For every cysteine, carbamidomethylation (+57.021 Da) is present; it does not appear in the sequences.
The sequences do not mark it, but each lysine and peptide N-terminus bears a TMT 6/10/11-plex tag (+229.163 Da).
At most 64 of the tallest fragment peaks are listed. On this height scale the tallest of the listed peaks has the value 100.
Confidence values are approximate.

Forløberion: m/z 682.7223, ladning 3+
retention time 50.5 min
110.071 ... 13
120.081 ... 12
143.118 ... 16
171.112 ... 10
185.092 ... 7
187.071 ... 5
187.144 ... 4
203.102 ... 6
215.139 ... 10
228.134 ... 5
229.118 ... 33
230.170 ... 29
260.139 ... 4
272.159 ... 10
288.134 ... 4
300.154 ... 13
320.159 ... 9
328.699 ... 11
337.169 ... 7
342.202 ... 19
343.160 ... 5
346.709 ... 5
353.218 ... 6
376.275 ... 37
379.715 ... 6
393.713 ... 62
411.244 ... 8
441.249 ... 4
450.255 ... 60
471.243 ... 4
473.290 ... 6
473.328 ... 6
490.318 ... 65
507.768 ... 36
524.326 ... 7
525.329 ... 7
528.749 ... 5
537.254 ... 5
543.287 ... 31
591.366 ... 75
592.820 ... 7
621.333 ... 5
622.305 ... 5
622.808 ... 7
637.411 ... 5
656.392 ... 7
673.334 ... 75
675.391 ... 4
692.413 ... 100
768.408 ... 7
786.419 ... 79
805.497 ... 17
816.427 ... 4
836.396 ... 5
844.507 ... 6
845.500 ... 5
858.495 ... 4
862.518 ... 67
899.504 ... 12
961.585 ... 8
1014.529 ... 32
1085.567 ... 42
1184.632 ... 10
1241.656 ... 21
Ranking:
1. NAEEILDAVGITTNK [99%]
Formula: C83[13C]8H154N20[15N]2O30; Calculated monoisotopic mass: 2045.1410 Da; Share of listed intensity explained: 71%; Bonds covered: 11 of 14; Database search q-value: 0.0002; From protein: Serine hydroxymethyltransferase (glyA, A0ABX6NLR3); Position in protein: 332-346; Protein's organism: Oceanidesulfovibrio marinus; Measured neutral mass: 2045.145 Da; Residues whose order the peaks leave open: N1-E4
Explained peaks: {"y4": 692.413, "b5": 786.419, "y3": 591.366, "b4": 673.334, "y6": 862.518, "y2": 490.318, "b8": 1085.567, "y1": 376.275, "internal-LD": 229.118, "b7": 1014.529, "tag ion": 230.170, "b10": 1241.656, "internal-ILD": 342.202, "y5": 805.497, "internal-AV-CO": 143.118, "internal-LDA": 300.154, "b6": 899.504, "internal-GIT": 272.159, "internal-AV": 171.112, "b9": 1184.632, "internal-IT": 215.139, "y7": 961.585, "internal-TT-H2O": 185.092, "b5-H2O": 768.408, "y6-H2O": 844.507, "y2-NH3": 473.290, "internal-TT": 203.102, "internal-AVG": 228.134, "internal-DA": 187.071, "y6-NH3": 845.500, "y4^2": 346.709, "internal-DAVG": 343.160, "internal-EILD": 471.243, "internal-IT-CO": 187.144, "y4-NH3": 675.391}

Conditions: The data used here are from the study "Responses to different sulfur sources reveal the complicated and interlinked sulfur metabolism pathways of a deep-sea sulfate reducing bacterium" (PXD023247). Sample from Oceanidesulfovibrio marinus. Conditions of this sample: run type: fraction series; strain: CS1; material: cells. Protease: trypsin. Run on Q Exactive Plus, fragmented with HCD.